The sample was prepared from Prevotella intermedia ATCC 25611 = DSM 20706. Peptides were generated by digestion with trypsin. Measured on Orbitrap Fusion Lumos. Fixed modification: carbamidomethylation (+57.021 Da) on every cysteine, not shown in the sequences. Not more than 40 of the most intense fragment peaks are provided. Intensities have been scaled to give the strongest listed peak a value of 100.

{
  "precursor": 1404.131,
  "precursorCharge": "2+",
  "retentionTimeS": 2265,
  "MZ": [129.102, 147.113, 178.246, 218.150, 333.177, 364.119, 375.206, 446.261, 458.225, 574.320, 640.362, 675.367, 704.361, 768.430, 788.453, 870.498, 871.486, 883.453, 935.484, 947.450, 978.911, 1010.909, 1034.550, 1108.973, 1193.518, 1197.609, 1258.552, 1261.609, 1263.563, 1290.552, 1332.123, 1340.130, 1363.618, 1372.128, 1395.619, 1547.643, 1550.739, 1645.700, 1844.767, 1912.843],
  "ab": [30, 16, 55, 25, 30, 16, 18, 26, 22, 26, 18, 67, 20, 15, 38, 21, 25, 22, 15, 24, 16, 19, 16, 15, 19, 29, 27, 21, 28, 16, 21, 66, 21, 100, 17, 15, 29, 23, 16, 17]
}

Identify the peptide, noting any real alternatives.
#1 KVM[+15.9949]SELQDMDESHYYM[+15.9949]ITQLDAK: almost certain

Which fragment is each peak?
129.102 y1-H2O+, 147.113 y1+, 218.150 y2+, 333.177 y3+, 364.119 internal M[+15.9949]SE, 375.206 b3+, 446.261 y4+, 458.225 internal SELQ, 574.320 y5+, 640.362 b6-CH4SO+, 675.367 y6+, 704.361 b6+, 768.430 b7-CH4SO+, 788.453 y7+, 871.486 y8-CH4SO+, 883.453 b8-CH4SO+, 935.484 y8+, 947.450 b8+, 1034.550 y9-CH4SO+, 1108.973 b18-NH3++, 1193.518 b10+, 1197.609 y10-CH4SO+, 1258.552 y21-CH4SO++, 1261.609 y10+, 1290.552 y21++, 1372.128 precursor-CH4SO++, 1395.619 precursor-NH3++, 1550.739 y13-CH4SO+

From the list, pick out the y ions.
y1, y2, y3, y4, y5, y6, y7, y8, y10 and y21.